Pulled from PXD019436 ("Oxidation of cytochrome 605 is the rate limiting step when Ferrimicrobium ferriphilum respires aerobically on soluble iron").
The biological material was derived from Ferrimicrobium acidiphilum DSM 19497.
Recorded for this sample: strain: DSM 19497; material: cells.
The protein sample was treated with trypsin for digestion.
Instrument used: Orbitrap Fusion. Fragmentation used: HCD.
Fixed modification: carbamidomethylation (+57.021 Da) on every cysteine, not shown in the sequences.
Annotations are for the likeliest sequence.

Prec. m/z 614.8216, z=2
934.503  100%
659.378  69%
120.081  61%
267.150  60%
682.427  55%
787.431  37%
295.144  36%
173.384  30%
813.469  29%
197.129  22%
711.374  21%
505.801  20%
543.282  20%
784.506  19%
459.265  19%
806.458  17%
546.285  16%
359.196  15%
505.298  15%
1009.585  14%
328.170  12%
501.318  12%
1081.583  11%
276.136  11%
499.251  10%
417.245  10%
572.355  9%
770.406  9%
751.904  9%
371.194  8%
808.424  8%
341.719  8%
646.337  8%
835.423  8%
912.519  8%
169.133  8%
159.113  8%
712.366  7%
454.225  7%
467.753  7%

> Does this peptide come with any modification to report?
No.

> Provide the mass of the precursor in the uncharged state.
Taking the proton mass 1.00728 off the m/z and then multiplying by 2 gives 1227.629 Da.

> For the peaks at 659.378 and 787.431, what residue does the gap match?
The match is glutamine (Q): gap 128.053, residue mass 128.059.

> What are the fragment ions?
934.503 = y(9)+, 659.378 = y(7)+, 120.081 = Imm-F, 267.150 = a(2)+, 787.431 = y(8)+, 295.144 = b(2)+, 546.285 = y(6)+, 1081.583 = y(10)+, 276.136 = internal-FQ, 417.245 = y(5)+, 770.406 = y(8)-NH3+, 371.194 = internal-QLE, 467.753 = y(9)++

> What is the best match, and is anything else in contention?
FFFQLEAAGAK
How sure: 0.99

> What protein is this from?
Bacterial extracellular solute-binding protein (FEAC_15970, A0A0D8FTR0), residues 166 to 176.

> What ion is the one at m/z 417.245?
The peak at m/z 417.245 is the ion y(5)+, which here means the last 5 residues (AAGAK), charge 1+.